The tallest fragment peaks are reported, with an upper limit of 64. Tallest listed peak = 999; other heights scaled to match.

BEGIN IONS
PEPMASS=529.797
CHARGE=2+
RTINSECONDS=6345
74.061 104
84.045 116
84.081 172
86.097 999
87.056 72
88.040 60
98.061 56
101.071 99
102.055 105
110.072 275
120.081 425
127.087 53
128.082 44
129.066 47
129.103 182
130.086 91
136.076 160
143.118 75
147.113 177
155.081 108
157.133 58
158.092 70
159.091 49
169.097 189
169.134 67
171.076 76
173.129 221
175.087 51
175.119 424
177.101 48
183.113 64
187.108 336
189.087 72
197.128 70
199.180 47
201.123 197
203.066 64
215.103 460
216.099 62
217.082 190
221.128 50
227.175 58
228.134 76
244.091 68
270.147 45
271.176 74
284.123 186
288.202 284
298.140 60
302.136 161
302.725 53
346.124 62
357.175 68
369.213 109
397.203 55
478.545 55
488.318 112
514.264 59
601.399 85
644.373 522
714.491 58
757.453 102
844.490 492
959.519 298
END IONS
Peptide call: VDSLLNELR 0.99
Mods: none
Elemental formula: C45H79N13O16
Matched intensity: 61%
From protein: ERGIC-53-like protein (ile-1, G5EDE8)
Order taken from the database: L5-E7
Ion assignments: 86.097 -> immonium L/I | 644.373 -> y5 | 844.490 -> y7 | 215.103 -> b2 | 175.119 -> y1 | 187.108 -> a2 | 959.519 -> y8 | 288.202 -> y2 | 173.129 -> internal SL-CO | 201.123 -> internal SL | 284.123 -> b3-H2O | 302.136 -> b3 | 84.045 -> immonium E-H2O | 102.055 -> immonium E | 757.453 -> y6 | 228.134 -> internal LN | 271.176 -> y2-NH3 | 87.056 -> immonium N | 158.092 -> y1-NH3 | 244.091 -> internal NE | 357.175 -> internal LNE | 183.113 -> internal SL-H2O | 203.066 -> internal DS | 216.099 -> internal NE-CO | 88.040 -> immonium D | 514.264 -> y4-NH3 | 227.175 -> internal LL | 199.180 -> internal LL-CO

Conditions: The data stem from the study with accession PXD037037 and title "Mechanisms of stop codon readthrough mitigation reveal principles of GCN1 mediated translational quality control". Organisms in this study: Caenorhabditis elegans and Homo sapiens. Enzyme: trypsin. Fragmentation by HCD; spectra measured on Q Exactive HF.